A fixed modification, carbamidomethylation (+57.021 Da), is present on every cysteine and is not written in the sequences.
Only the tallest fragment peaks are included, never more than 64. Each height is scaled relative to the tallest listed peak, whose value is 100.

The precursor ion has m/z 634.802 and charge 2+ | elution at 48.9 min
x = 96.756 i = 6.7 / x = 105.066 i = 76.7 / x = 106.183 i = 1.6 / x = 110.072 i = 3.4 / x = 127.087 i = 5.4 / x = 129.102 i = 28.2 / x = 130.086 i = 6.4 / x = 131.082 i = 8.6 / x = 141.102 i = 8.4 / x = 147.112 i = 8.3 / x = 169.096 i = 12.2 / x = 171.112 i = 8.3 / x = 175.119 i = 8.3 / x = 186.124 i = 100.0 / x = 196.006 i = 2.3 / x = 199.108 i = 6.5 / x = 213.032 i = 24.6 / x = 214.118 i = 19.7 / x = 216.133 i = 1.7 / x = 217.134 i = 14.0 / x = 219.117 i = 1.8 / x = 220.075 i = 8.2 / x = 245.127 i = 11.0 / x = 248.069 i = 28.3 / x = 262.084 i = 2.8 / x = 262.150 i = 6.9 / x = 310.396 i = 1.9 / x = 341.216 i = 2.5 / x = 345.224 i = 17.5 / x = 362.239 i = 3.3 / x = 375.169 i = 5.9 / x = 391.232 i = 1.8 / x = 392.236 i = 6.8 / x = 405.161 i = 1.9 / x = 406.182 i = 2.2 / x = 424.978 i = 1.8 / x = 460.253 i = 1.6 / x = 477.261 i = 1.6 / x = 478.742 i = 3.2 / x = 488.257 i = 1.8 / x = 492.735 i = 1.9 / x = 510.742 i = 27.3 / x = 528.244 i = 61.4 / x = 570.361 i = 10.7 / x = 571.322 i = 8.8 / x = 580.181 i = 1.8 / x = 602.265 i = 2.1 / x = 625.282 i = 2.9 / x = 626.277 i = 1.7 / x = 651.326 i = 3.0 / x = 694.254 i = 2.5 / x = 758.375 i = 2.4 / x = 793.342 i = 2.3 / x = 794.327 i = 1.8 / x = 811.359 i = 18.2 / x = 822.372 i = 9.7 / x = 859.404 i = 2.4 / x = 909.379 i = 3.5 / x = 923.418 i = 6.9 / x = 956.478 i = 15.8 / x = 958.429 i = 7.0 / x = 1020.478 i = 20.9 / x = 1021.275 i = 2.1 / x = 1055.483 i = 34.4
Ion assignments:
147.112: y1
362.239: y3
477.261: y4
651.326: y6
811.359: y7
406.182: y7 2+
958.429: y8
1055.483: y9
528.244: y9 2+
214.118: b2
129.102: y1-H2O
130.086: y1-NH3
793.342: y7-H2O
794.327: y7-NH3
186.124: a2
405.161: PFC internal
Proposed peptides:
* NVPFCSSDSKK 0.99
Elemental formula: C53H85N15O19S
Calculated monoisotopic mass: 1267.5867 Da
Share of listed intensity explained: 42%
Backbone bonds with an ion: 7 of 10
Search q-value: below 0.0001
Stretches of unproven order: N1-V2, S9-K10
Likely interfering peptide: SCPTTNM(+15.99)DGIR [z=2] - y1 175.119, b2 248.069, y3 345.224, y4 460.253, y7 822.372, y8 923.418, y9 1020.478

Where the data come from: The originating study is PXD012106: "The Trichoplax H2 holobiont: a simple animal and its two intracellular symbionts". The sample originates from Trichoplax sp. H2. Experimental condition: material: whole animals. For digestion, trypsin was used. Instrument: Q Exactive (fragmentation by HCD).